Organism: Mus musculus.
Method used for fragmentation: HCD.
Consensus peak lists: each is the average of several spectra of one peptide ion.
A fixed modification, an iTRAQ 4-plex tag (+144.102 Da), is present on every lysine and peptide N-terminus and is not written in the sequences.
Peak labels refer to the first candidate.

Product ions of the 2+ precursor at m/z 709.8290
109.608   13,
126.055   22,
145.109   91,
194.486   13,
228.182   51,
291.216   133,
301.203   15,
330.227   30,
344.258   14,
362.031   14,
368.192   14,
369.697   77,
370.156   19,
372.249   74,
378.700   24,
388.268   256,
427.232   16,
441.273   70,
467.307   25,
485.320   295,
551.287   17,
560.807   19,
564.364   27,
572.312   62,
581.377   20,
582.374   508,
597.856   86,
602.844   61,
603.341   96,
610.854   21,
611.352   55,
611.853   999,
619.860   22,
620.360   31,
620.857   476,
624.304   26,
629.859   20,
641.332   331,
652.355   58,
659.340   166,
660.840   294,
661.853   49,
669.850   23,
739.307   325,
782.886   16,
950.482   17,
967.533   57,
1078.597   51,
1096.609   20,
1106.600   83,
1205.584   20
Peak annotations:
cleaved tag: 145.109
y1: 291.216
b5-H3PO4²⁺: 370.156
b2: 372.249
y2: 388.268
b3-H3PO4: 441.273
y3-H2O: 467.307
y3: 485.320
y4-H2O: 564.364
b4-H3PO4: 572.312
y4: 582.374
prec-H3PO4²⁺: 660.840
b5-H3PO4: 739.307
Putative peptide: ARS(ph)MS(ph)PPPK 99%
Share of listed intensity explained: 41%
Source protein: Serine/arginine-rich splicing factor 6 (Srsf6, Q3TWW8)
Residues: 312-320
Protein's organism: Mus musculus
Residues whose order the peaks leave open: A1-R2, S3-S5